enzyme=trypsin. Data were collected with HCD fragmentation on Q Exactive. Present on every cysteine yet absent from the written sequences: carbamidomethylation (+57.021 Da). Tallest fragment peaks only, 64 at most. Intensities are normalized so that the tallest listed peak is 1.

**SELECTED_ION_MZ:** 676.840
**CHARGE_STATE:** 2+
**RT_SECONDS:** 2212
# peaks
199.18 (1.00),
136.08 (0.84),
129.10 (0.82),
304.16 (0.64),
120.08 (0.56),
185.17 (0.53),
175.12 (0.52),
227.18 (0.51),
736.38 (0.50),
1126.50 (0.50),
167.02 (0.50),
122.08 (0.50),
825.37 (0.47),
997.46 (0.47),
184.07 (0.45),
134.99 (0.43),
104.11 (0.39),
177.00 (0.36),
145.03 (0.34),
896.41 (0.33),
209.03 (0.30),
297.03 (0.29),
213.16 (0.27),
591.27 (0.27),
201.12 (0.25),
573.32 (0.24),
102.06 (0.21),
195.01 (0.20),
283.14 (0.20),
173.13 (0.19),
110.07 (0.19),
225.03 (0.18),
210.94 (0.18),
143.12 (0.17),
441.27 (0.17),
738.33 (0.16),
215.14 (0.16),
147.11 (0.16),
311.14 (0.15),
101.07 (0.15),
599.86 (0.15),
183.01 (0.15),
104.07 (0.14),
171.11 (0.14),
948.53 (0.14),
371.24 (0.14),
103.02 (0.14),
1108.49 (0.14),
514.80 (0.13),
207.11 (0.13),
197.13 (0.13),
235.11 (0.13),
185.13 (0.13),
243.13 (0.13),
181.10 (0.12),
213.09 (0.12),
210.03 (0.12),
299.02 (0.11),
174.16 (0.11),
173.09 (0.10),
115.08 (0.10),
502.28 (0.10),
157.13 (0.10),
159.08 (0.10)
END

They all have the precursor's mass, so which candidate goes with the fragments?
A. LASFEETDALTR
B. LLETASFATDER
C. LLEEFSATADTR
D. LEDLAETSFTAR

Candidate B, LLETASFATDER. Matched b and y ion counts: 2 for A, 9 for B, 4 for C and 2 for D.

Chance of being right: 0.99
What each peak is:
- E immonium, 102.06
- F immonium, 120.08
- y_1, 175.12
- a_2, 199.18
- b_2, 227.18
- y_2, 304.16
- y_5, 591.27
- y_6, 738.33
- y_7, 825.37
- y_8, 896.41
- y_9, 997.46
- y_10-H2O, 1108.49
- y_10, 1126.50